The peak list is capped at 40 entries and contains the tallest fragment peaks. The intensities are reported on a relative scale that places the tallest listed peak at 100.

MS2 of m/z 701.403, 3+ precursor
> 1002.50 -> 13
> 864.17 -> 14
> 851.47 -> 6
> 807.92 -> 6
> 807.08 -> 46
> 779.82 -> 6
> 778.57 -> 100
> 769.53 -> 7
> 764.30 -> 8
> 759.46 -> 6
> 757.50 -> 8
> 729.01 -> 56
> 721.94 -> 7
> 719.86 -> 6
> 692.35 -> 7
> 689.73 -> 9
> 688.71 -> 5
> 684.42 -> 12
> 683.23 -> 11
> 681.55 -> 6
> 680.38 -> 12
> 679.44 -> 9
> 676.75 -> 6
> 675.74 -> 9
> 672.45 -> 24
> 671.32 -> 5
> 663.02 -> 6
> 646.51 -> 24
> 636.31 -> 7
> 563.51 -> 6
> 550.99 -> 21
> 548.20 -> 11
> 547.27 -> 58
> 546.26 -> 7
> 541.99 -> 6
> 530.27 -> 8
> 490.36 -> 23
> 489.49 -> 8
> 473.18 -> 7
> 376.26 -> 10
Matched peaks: b12^2+ 778.57, y3 547.27, b11^2+ 729.01, b13^2+ 807.08, b10^2+ 672.45, y4 646.51, y2 490.36, y8^2+ 550.99, b14^2+ 864.17, b7 1002.50, y3 iso1 548.20, y1 376.26, y3-NH3 530.27, y2-NH3 473.18, b12-H2O^2+ 769.53, b11-H2O^2+ 719.86, y5 759.46
Putative peptide: VK[TMT6plex]DTDDVPMILVGNK[TMT6plex]
Posterior probability: 90%
Molecular formula: C87[13C]8H162N20[15N]2O28S | Explained intensity: 71% | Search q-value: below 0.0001 | Neutral mass: 2101.187 Da | Order taken from the database: V1-V7, P8-I10

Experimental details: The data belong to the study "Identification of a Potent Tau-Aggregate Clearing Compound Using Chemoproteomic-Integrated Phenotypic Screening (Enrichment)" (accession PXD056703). This sample is of Homo sapiens origin. Live SH-SY5Y cells treated with probe (5 µM) ± competitor (25 µM) 30 min; lysis, CuAAC click to biotin-azide, MeOH/CHCl3 precipitation, reduction/alkylation, streptavidin enrichment, on-bead trypsin digestion, TMT labelling, fractionation; Orbitrap Fusion Lumos. Recorded for this sample: strain: SH-SY5Y; material: cell lysate; extract: streptavidin enrichment of probe-labelled proteins. The protease here was trypsin. Mass spectrometer: Orbitrap Fusion Lumos. Fragmentation method: CID. Fragment tolerance: 0.5 m/z.